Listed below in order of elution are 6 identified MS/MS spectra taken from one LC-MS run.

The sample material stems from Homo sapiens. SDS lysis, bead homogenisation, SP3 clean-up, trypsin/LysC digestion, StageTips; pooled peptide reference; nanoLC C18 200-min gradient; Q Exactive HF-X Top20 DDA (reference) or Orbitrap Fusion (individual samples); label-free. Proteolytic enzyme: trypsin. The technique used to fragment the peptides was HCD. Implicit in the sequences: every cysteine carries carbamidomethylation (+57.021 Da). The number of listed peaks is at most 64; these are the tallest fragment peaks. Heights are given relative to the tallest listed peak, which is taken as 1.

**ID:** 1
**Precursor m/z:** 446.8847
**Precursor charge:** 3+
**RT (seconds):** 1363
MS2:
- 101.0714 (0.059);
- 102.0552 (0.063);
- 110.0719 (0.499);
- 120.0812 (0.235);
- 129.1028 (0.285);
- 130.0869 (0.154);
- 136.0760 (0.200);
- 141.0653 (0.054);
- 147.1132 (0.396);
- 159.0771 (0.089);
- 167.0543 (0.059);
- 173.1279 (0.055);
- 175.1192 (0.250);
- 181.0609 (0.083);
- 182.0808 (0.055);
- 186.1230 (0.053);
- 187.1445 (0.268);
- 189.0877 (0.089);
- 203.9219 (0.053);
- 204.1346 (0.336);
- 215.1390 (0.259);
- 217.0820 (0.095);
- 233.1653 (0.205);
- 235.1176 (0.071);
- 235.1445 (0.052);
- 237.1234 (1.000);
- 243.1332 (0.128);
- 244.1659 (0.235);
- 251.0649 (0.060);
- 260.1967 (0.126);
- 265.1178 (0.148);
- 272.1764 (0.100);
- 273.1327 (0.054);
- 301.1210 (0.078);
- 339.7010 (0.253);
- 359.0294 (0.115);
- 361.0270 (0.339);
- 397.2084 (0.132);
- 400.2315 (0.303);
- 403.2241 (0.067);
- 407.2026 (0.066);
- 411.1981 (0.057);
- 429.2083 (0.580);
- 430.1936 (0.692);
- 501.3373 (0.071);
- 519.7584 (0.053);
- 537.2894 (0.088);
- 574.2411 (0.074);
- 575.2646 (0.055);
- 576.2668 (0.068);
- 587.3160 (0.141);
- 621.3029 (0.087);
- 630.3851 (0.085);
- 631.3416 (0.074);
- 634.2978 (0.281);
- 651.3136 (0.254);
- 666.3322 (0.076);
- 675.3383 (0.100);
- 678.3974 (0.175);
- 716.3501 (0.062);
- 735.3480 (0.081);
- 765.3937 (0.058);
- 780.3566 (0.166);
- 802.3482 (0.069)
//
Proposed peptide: HYCLVEHPQR (almost certain, 99%)
Molecular formula: C58H87N19O16S
Precursor mass error: +1.8 ppm
Bond coverage: 6 of 9
What each peak is:
| m/z | ion |
|---|---|
| 175.1192 | y1 |
| 400.2315 | y3 |
| 537.2894 | y4 |
| 666.3322 | y5 |
| 765.3937 | y6 |
| 519.7584 | y8^2+ |
| 574.2411 | b4 |
| 802.3482 | b6 |
| 273.1327 | a2 |
| 101.0714 | immonium Q |
| 102.0552 | immonium E |
| 110.0719 | immonium H |
| 136.0760 | immonium Y |

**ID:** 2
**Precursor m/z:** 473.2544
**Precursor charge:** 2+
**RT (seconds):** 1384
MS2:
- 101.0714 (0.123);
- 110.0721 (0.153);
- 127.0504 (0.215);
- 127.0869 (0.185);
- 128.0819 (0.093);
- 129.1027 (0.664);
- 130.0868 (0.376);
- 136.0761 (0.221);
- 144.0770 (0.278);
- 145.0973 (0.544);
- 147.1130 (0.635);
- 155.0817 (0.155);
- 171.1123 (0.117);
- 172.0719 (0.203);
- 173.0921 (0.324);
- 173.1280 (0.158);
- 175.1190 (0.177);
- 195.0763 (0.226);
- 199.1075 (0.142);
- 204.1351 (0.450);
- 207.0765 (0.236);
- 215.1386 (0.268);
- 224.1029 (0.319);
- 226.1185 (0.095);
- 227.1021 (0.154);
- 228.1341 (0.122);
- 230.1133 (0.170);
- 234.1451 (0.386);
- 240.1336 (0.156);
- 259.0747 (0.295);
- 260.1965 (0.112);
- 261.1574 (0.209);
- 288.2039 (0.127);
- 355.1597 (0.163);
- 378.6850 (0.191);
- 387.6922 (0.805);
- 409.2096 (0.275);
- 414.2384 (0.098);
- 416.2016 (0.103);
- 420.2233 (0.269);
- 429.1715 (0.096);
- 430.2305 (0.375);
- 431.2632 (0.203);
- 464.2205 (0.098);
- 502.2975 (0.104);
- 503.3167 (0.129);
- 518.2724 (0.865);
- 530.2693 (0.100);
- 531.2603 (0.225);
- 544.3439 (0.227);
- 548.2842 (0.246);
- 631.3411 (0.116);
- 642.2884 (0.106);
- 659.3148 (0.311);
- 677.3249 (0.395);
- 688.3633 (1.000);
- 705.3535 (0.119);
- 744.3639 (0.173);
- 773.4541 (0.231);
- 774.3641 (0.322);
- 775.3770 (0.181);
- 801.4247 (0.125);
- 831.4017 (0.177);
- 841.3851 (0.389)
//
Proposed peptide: GSIGENQIK (almost certain, 99%)
Molecular formula: C39H68N12O15
Precursor mass error: +1.6 ppm
Bond coverage: 5 of 8
What each peak is:
| m/z | ion |
|---|---|
| 147.1130 | y1 |
| 260.1965 | y2 |
| 502.2975 | y4 |
| 631.3411 | y5 |
| 688.3633 | y6 |
| 129.1027 | y1-H2O |
| 130.0868 | y1-NH3 |
| 127.0504 | b2-H2O |
| 240.1336 | b3-H2O |
| 101.0714 | immonium Q |
Probable co-eluting peptide: NGPEQWSK, 2+, precursor 473.23. Ions: b2 172.0719, y2 234.1451, y3 420.2233, y4 548.2842, y5 677.3249, y7 831.4017

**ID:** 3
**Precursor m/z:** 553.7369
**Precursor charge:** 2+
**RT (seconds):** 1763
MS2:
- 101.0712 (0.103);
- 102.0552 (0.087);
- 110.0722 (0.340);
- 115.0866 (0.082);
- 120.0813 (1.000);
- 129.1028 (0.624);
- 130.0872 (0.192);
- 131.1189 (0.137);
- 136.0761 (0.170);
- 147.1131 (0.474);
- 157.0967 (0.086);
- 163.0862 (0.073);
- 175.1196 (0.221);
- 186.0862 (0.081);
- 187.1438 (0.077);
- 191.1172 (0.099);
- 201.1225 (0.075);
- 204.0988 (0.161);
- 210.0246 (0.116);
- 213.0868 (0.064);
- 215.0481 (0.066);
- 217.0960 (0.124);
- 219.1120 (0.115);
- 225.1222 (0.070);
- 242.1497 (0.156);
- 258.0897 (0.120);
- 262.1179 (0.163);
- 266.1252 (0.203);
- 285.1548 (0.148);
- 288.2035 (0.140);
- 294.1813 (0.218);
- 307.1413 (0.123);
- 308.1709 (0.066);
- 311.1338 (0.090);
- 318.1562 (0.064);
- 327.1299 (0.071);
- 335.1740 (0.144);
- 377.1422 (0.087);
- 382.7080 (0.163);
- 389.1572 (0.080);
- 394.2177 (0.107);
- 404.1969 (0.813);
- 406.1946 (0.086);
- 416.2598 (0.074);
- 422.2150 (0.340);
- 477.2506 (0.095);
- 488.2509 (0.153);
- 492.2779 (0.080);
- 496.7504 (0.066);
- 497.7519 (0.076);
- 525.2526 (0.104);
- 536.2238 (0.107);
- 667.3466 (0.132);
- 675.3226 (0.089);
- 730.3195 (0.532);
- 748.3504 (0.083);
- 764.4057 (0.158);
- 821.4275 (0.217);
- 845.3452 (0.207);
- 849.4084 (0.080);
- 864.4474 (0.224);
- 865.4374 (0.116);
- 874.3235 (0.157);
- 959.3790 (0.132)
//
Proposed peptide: FNDPNDPCK (highly likely, 90%)
Molecular formula: C46H67N13O17S
Precursor mass error: +8.5 ppm
Bond coverage: 6 of 8
What each peak is:
| m/z | ion |
|---|---|
| 147.1131 | y1 |
| 307.1413 | y2 |
| 404.1969 | y3 |
| 730.3195 | y6 |
| 845.3452 | y7 |
| 959.3790 | y8 |
| 262.1179 | b2 |
| 377.1422 | b3 |
| 129.1028 | y1-H2O |
| 130.0872 | y1-NH3 |
| 327.1299 | int NDP |
| 120.0813 | immonium F |

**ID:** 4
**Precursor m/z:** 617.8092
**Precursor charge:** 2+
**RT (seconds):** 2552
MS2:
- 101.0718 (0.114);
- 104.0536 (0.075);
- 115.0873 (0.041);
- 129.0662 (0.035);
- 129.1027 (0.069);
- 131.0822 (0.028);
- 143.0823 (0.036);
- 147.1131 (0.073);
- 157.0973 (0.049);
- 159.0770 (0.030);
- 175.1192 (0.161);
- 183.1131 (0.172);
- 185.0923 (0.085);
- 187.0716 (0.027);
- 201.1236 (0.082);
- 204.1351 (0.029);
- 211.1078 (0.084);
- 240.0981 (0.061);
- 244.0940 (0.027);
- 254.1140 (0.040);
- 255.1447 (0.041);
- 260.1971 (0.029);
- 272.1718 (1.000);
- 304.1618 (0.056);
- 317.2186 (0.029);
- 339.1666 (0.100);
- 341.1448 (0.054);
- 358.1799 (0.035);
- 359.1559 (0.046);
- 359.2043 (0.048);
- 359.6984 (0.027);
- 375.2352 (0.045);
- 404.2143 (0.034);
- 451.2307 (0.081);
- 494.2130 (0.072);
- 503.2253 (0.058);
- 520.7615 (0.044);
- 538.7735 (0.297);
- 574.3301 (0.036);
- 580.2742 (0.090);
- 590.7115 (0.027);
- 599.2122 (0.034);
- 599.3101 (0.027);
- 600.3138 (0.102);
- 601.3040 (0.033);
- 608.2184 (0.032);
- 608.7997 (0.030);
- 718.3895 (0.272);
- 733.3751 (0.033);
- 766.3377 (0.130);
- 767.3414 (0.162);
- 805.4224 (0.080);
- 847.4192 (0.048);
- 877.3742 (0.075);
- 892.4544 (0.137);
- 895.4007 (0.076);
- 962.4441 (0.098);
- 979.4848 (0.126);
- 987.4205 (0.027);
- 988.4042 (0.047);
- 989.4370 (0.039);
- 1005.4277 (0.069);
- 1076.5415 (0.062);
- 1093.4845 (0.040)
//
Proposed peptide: GTPSSSPYVSPR (almost certain, 99%)
Molecular formula: C53H83N15O19
Precursor mass error: +4.0 ppm
Bond coverage: 8 of 11
What each peak is:
| m/z | ion |
|---|---|
| 175.1192 | y1 |
| 272.1718 | y2 |
| 359.2043 | y3 |
| 718.3895 | y6 |
| 359.6984 | y6^2+ |
| 805.4224 | y7 |
| 892.4544 | y8 |
| 979.4848 | y9 |
| 1076.5415 | y10 |
| 538.7735 | y10^2+ |
| 159.0770 | b2 |
| 255.1447 | y2-NH3 |
| 131.0822 | a2 |
| 608.7997 | prec-H2O^2+ |
| 157.0973 | int PS-CO |
| 185.0923 | int PS |
| 359.1559 | int PSSS |
Probable co-eluting peptide: AAMDNSEIAGEK, 2+, precursor 618.28. Ions: b2 143.0823, y1 147.1131, y4 404.2143, y7 733.3751, y8 847.4192, y9 962.4441, y10 1093.4845

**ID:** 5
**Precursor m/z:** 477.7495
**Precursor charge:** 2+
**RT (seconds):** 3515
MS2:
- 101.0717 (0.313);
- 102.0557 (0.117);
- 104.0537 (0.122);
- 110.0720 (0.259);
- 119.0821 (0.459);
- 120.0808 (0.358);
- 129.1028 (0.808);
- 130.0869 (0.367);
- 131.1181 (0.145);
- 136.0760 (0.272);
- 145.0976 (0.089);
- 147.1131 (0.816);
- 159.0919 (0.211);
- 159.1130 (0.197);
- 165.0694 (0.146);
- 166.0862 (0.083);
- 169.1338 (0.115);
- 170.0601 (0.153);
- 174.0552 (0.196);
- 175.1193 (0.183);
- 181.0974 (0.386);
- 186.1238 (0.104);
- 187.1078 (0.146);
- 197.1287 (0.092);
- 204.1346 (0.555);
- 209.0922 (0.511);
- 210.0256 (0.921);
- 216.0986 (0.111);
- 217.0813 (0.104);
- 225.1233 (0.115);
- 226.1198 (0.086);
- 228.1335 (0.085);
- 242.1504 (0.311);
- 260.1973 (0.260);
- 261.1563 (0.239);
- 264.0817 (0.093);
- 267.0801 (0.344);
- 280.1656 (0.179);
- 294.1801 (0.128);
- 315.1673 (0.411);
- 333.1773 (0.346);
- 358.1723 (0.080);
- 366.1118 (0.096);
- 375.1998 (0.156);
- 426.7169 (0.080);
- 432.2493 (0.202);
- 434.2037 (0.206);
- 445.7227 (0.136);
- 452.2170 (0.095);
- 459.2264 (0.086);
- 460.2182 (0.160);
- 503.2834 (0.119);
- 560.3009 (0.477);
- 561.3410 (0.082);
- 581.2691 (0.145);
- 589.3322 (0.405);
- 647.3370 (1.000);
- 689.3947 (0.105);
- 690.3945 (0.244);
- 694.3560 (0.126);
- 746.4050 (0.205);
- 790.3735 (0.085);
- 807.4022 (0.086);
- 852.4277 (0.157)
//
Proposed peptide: [Gln->pyro-Glu]-QPVSGAVEGK (almost certain, 99%)
Molecular formula: C41H67N11O15
Precursor mass error: +2.8 ppm
Bond coverage: 8 of 9
What each peak is:
| m/z | ion |
|---|---|
| 147.1131 | y1 |
| 204.1346 | y2 |
| 333.1773 | y3 |
| 432.2493 | y4 |
| 503.2834 | y5 |
| 560.3009 | y6 |
| 647.3370 | y7 |
| 746.4050 | y8 |
| 209.0922 | b2 |
| 452.2170 | b5 |
| 129.1028 | y1-H2O |
| 130.0869 | y1-NH3 |
| 186.1238 | y2-H2O |
| 187.1078 | y2-NH3 |
| 315.1673 | y3-H2O |
| 434.2037 | b5-H2O |
| 790.3735 | b9-H2O |
| 181.0974 | a2 |
| 280.1656 | a3 |
| 216.0986 | int SGA |
| 228.1335 | int GAV |
| 101.0717 | immonium Q |
| 102.0557 | immonium E |

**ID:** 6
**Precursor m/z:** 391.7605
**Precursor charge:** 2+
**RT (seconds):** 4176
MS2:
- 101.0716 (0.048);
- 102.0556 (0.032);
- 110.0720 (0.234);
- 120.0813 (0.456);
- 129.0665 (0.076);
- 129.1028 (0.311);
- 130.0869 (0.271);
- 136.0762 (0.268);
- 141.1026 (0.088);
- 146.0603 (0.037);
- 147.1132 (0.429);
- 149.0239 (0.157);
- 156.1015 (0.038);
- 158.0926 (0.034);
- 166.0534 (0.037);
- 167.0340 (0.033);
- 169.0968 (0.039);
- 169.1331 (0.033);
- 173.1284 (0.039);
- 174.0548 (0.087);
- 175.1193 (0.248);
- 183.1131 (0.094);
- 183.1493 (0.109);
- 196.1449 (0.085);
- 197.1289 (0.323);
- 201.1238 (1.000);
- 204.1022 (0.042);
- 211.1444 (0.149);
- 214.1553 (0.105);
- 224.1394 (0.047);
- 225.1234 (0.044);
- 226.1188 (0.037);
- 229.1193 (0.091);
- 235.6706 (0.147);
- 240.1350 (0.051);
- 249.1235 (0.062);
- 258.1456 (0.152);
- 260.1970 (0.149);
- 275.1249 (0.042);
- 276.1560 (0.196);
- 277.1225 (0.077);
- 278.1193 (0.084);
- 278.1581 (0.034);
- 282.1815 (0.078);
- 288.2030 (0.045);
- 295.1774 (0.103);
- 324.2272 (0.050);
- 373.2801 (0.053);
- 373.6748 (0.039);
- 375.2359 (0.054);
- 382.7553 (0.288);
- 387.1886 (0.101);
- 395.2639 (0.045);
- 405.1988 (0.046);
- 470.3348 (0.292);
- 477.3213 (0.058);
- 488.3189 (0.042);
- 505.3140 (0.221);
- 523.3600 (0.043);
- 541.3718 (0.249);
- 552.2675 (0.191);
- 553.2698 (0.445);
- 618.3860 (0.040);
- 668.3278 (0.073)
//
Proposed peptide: QIAPLIK (almost certain, 99%)
Molecular formula: C37H67N9O9
Precursor mass error: +0.3 ppm
Bond coverage: 5 of 6
What each peak is:
| m/z | ion |
|---|---|
| 147.1132 | y1 |
| 260.1970 | y2 |
| 373.2801 | y3 |
| 470.3348 | y4 |
| 235.6706 | y4^2+ |
| 541.3718 | y5 |
| 129.1028 | y1-H2O |
| 130.0869 | y1-NH3 |
| 224.1394 | b2-H2O |
| 225.1234 | b2-NH3 |
| 295.1774 | b3-H2O |
| 505.3140 | b5-H2O |
| 101.0716 | a1 |
| 214.1553 | a2 |
| 382.7553 | prec-H2O^2+ |
| 282.1815 | int IAP |
| 324.2272 | int PLI |
| 395.2639 | int IAPL |